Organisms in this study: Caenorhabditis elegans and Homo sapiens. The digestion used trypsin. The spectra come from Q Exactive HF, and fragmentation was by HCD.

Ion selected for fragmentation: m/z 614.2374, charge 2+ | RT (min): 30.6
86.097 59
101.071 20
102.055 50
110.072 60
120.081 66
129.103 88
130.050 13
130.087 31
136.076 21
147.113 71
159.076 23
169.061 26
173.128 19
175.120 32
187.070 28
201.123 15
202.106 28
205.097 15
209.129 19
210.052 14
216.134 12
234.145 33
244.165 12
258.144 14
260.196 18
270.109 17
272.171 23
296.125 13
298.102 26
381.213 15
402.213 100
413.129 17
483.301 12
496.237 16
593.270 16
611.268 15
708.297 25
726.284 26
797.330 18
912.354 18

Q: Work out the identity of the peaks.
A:
147.113 y1 +K
234.145 y2 +S
381.213 y3 +F
496.237 y4 +D
611.268 y5 +D
726.284 y6 +D
797.330 y7 +A
912.354 y8 +D
187.070 b2 +EG
129.103 y1-H2O
130.087 y1-NH3
216.134 y2-H2O
708.297 y6-H2O
169.061 b2-H2O
298.102 b3-H2O
413.129 b4-H2O
102.055 a1
159.076 a2
120.081 imm. F

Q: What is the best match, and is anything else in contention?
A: EGEDADDDFSK [firm]

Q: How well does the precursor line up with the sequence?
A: Since the calculated m/z is 614.2360, the error works out to +2.2 ppm.